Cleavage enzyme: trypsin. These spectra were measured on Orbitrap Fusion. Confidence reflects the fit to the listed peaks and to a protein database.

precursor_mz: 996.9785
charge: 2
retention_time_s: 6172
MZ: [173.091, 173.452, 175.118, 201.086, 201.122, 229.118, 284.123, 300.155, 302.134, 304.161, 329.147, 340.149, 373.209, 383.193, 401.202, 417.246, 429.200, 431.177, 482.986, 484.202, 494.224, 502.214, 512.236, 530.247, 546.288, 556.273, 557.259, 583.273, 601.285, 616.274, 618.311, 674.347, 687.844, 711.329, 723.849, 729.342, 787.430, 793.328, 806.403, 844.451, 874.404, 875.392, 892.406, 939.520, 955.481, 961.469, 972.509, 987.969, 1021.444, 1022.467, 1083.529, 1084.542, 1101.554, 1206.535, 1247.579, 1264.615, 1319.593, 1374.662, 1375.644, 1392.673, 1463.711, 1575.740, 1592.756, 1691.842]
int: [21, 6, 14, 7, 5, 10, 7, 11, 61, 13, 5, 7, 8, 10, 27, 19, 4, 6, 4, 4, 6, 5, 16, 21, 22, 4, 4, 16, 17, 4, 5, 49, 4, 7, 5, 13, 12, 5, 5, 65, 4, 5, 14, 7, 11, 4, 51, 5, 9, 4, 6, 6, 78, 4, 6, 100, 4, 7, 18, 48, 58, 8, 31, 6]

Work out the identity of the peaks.
175.12 = y1 +R; 304.16 = y2 +E; 417.25 = y3 +L; 546.29 = y4 +E; 674.35 = y5 +Q; 787.43 = y6 +I; 844.45 = y7 +G; 972.51 = y8 +Q; 1101.55 = y9 +E; 1264.62 = y10 +Y; 1392.67 = y11 +Q; 1463.71 = y12 +A; 1592.76 = y13 +E; 173.09 = b2 +TA; 302.13 = b3 +E; 401.20 = b4 +V; 530.25 = b5 +E; 601.29 = b6 +A; 729.34 = b7 +Q; 892.41 = b8 +Y; 1021.44 = b9 +E; 1206.54 = b11 +QG; 955.48 = y8-NH3; 1247.58 = y10-NH3; 1374.66 = y11-H2O; 1375.64 = y11-NH3; 723.85 = y12-NH3^2; 1575.74 = y13-NH3; 284.12 = b3-H2O; 383.19 = b4-H2O; 512.24 = b5-H2O; 583.27 = b6-H2O; 711.33 = b7-H2O; 373.21 = a4; 987.97 = prec-H2O^2; 201.09 = AE internal; 201.12 = EV-CO internal; 229.12 = EV internal; 300.16 = AEV internal; 329.15 = EAQ internal; 429.20 = AEVE internal

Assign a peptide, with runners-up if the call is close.
TAEVEAQYEQGIQELER - 0.99

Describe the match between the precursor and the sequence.
Since the calculated m/z is 996.9791, the error works out to -0.6 ppm.